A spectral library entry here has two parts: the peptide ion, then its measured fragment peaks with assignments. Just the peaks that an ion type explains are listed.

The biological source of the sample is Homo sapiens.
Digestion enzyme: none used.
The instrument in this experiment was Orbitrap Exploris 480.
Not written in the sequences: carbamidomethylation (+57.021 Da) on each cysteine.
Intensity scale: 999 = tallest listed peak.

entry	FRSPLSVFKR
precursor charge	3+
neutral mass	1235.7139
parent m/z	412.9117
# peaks
120.081 = 304 [immonium F]
175.119 = 255 [y1]
225.645 = 126 [y3^2+]
244.635 = 167 [b4^2+]
275.180 = 153 [y4^2+]
303.214 = 200 [y2]
318.695 = 234 [y5^2+]
344.693 = 140 [b6^2+]
391.209 = 289 [b3]
406.909 = 132 [prec-H2O^3+]
407.244 = 148 [prec-H2O^3+ isotope]
450.283 = 975 [y3]
549.351 = 406 [y4]
573.352 = 107 [a5]
601.347 = 328 [b5]
636.383 = 999 [y5]
670.367 = 287 [b6-H2O]
688.379 = 513 [b6]
787.446 = 108 [b7]
Confidence in the match: 99%